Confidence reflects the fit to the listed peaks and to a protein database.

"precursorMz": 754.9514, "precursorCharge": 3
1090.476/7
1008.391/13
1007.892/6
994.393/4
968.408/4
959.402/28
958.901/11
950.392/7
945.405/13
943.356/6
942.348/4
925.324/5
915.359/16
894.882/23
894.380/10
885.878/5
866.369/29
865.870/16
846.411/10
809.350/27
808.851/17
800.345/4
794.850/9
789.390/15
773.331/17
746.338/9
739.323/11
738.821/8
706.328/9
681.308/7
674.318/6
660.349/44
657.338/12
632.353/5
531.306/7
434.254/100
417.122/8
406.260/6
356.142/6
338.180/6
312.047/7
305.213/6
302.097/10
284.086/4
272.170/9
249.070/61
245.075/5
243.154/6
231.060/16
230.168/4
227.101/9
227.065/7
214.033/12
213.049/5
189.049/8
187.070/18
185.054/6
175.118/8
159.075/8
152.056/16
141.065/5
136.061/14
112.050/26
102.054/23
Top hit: [TMTpro]-EPEEGEDDRDS[Phospho]ANGEDD
Assignment confidence: near certain
Molecular formula: C78[13C]7H129N22[15N]2O46P
Error: -3.6 ppm
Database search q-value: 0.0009
Neutral mass: 2261.832 Da
Termini: one end was not made by the enzyme
Stretches of unproven order: E6-D7, D8-R9, S11-E15
Fragment ions:
| m/z | ion |
|---|---|
| 434.254 | b_1 |
| 249.070 | y_2 |
| 660.349 | b_3 |
| 866.369 | b_13-H3PO4++ M+1 |
| 809.350 | b_12-H3PO4++ M+1 |
| 102.054 | immonium E |
| 187.070 | internal-EG |
| 773.331 | b_11-H3PO4++ |
| 808.851 | b_12-H3PO4++ |
| 865.870 | b_13-H3PO4++ |
| 231.060 | y_2-H2O |
| 789.390 | b_4 |
| 1008.391 | b_15++ M+1 |
| 958.901 | b_15-H3PO4++ |
| 739.323 | b_10++ M+1 |
| 846.411 | b_5 |
| 894.380 | b_14-H3PO4++ |
| 302.097 | internal-GED |
| 227.101 | internal-PE |
| 159.075 | internal-EG-CO |
| 738.821 | b_10++ |
| 417.122 | y_4-H2O |
| 531.306 | b_2 |
| 681.308 | b_9++ |
| 1090.476 | b_7 |
| 227.065 | internal-ED-H2O |
| 356.142 | internal-PEE |
| 406.260 | a_1 |
| 305.213 | tag ion |
| 1007.892 | b_15++ |
| 632.353 | a_3 |
| 245.075 | internal-ED |
| 284.086 | internal-GED-H2O |

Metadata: Experimental condition: fraction: 1. Proteins were digested with trypsin. Fragmentation | HCD.